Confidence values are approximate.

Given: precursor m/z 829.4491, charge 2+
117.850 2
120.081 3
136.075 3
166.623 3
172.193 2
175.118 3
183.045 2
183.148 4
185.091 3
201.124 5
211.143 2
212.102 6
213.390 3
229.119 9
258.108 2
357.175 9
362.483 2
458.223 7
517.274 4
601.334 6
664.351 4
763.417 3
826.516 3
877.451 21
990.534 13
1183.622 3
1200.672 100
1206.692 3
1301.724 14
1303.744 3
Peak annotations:
* 175.118 = y1
* 517.274 = y4
* 664.351 = y5
* 763.417 = y6
* 877.451 = y7
* 990.534 = y8
* 1200.672 = y10
* 1301.724 = y11
* 229.119 = b2
* 357.175 = b3
* 458.223 = b4
* 201.124 = a2
* 183.148 = internal PL-CO
* 211.143 = internal PL
* 258.108 = internal EQ
* 120.081 = immonium F
Peptide call: VEQTPLLNVFNLDR
Conf.: 0.99
PTMs: none; Elemental formula: C74H120N20O23; Calculated monoisotopic mass: 1656.8835 Da; Explained intensity: 82%; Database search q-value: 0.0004; Observed mass: 1656.884 Da

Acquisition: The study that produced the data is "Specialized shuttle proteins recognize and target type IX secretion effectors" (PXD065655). The analysed material came from Flavobacterium johnsoniae. Sample conditions: strain: CJ1827 (streptomycin-resistant derivative of ATCC 17061); material: cell lysate; medium: Casitone Yeast Extract (CYE); extract: anti-GFP co-immunoprecipitation after DSSO cross-linking. The digesting enzyme was trypsin. Data were collected on Q Exactive Plus. Multiply charged fragments may be listed at their singly charged m/z, since the data were charge-deconvoluted.